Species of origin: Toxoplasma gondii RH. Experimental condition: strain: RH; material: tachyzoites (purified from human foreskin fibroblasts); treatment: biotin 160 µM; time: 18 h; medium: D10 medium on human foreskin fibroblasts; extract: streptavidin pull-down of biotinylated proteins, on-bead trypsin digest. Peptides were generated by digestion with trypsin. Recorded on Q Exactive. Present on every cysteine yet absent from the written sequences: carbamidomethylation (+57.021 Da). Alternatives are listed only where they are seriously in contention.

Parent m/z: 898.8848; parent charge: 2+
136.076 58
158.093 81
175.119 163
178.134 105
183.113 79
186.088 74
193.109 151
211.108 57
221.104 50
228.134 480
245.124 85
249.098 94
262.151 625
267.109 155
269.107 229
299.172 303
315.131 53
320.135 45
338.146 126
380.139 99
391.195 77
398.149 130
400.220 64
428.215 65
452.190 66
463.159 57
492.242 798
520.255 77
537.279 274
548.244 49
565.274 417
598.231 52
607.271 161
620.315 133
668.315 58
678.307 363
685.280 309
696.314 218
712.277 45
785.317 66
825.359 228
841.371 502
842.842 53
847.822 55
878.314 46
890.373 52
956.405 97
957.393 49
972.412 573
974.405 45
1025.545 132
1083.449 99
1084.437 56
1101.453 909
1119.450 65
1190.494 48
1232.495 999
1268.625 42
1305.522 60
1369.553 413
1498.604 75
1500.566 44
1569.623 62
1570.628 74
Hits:
1) LNAEHMEMYADTESR	almost certain
Formula: C73H113N21O28S2
Calculated monoisotopic mass: 1795.7505 Da
Error: +2.5 ppm
Neutral mass: 1795.755 Da
Fragment assignments: 1232.50 is y10, 1101.45 is y9, 492.24 is y4, 262.15 is y2, 972.41 is y8, 841.37 is y7, 228.13 is b2, 565.27 is b5, 1369.55 is y11, 678.31 is y6, 685.28 is y11 2+, 299.17 is b3, 537.28 is a5, 269.11 is internal HM, 825.36 is b7, 696.31 is b6, 175.12 is y1, 607.27 is y5, 267.11 is internal EH, 398.15 is internal EHM, 338.15 is internal AEH, 380.14 is internal EHM-H2O, 1083.45 is y9-H2O, 956.41 is b8, 249.10 is internal EH-H2O, 245.12 is y2-NH3, 158.09 is y1-NH3, 391.20 is y3, 1498.60 is y12, 186.09 is internal NA, 1570.63 is y13 13C, 785.32 is y13 2+, 452.19 is internal NAEH, 428.22 is b4, 400.22 is a4, 1569.62 is y13, 1305.52 is b11, 136.08 is imm. Y, 668.32 is a6, 211.11 is b2-NH3, 315.13 is internal NAE, 890.37 is prec-NH3 2+, 548.24 is b5-NH3, 1190.49 is b10, 320.14 is internal AEH-H2O